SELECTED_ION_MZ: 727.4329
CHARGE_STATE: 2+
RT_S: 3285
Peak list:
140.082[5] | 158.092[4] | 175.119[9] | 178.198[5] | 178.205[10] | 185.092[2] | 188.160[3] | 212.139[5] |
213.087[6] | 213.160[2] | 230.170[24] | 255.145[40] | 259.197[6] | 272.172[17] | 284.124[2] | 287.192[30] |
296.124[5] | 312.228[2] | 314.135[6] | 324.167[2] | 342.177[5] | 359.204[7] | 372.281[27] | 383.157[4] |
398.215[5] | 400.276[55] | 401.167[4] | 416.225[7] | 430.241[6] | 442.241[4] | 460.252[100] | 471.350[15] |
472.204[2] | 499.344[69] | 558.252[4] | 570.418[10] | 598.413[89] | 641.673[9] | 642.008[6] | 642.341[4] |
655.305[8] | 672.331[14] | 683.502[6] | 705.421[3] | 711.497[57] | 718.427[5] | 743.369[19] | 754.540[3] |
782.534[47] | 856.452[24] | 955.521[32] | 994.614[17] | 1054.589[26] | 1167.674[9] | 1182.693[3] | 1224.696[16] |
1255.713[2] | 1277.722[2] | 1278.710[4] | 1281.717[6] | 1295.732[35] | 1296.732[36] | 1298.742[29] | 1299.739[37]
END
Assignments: 158.092 -> y1-NH3, 175.119 -> y1, 185.092 -> internal SP, 213.087 -> internal PD, 213.160 -> internal LV, 230.170 -> tag ion, 255.145 -> y2-NH3, 259.197 -> a1, 272.172 -> y2, 284.124 -> internal APD, 287.192 -> b1, 296.124 -> internal PDT-H2O, 312.228 -> internal LVV, 314.135 -> internal PDT, 342.177 -> y3-NH3, 359.204 -> y3, 372.281 -> a2, 400.276 -> b2, 401.167 -> internal PDTS, 442.241 -> y4-H2O, 460.252 -> y4, 471.350 -> a3, 499.344 -> b3, 558.252 -> y5-NH3, 570.418 -> a4, 598.413 -> b4, 655.305 -> y6-NH3, 672.331 -> y6, 683.502 -> a5, 711.497 -> b5, 718.427 -> precursor-H2O(2+), 743.369 -> y7, 754.540 -> a6, 782.534 -> b6, 856.452 -> y8, 955.521 -> y9, 994.614 -> b8, 1054.589 -> y10, 1167.674 -> y11, 1182.693 -> b10
Putative peptide: [+229.1629]-GLVVIAPDTSPR [high]
Modified residues: a TMT 6/10/11-plex tag on the N-terminus
Formula: C62[13C]4H113N16[15N]O19
Theoretical neutral mass: 1452.8503 Da
Error: +0.6 ppm
Explained intensity: 77%
From protein: S-formylglutathione hydrolase (Esd, Q9R0P3)
Protein positions: 75-86
Protein's organism: Mus musculus
Neutral mass: 1452.851 Da
Order not fixed by the main ion series: P7-D8

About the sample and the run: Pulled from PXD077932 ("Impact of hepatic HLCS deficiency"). The sample was taken from Mus musculus. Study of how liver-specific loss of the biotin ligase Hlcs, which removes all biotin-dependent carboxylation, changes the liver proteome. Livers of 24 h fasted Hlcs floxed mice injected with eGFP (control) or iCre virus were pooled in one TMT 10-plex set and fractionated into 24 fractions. Liver lysed in 8 M urea/TEAB, digested with LysC and trypsin, TMT 10-plex labelled, basic pH reverse-phase fractionation into 24 fractions, each run 2 h on Easy nLC 1200 with Orbitrap Fusion Lumos, HCD MS2. Sample details: run type: fraction series; material: liver; genotype: Hlcs floxed; time: 24 h fasted; tmt mix: eGFP-injected control and iCre-injected Hlcs liver knockout; fraction: 6. Peptides were generated by digestion with trypsin. Instrument: Orbitrap Fusion Lumos, HCD.